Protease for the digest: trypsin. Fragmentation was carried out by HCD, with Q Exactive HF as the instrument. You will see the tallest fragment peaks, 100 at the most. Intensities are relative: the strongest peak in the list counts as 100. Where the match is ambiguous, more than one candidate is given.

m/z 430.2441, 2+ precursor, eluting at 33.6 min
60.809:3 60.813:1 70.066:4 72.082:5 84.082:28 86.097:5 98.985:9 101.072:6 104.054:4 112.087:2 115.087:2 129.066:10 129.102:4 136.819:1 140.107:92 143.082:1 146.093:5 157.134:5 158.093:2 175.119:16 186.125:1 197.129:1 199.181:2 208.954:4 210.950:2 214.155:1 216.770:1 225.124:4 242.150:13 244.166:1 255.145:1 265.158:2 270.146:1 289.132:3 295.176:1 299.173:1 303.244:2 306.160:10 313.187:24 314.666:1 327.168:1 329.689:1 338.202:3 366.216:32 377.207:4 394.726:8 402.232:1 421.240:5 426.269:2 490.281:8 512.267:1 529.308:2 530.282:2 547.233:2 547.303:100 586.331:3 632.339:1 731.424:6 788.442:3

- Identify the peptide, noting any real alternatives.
  AGK[+56.0262]GK[+56.0262]MR
Est. probability: 0.90
Competing matches: -

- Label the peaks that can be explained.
  m/z 175.119: y1 +R
m/z 306.160: y2 +M
m/z 490.281: y3 +K[+56.0262]
m/z 547.303: y4 +G
m/z 731.424: y5 +K[+56.0262]
m/z 366.216: y5²⁺
m/z 788.442: y6 +G
m/z 394.726: y6²⁺
m/z 129.066: b2 +AG
m/z 313.187: b3 +K[+56.0262]
m/z 158.093: y1-NH3
m/z 289.132: y2-NH3
m/z 295.176: b3-H2O
m/z 101.072: a2
m/z 421.240: precursor-H2O²⁺
m/z 214.155: internal GK[+56.0262]-CO
m/z 242.150: internal GK[+56.0262]
m/z 299.173: internal GK[+56.0262]G
m/z 426.269: internal K[+56.0262]GK[+56.0262]
m/z 104.054: M immonium
m/z 112.087: R-NH3 immonium

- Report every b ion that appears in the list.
  b2 and b3.

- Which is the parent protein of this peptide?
  Large ribosomal subunit protein uL4 (RPL4, P36578), residues 191 to 197.

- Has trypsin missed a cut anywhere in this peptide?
  Count: 0.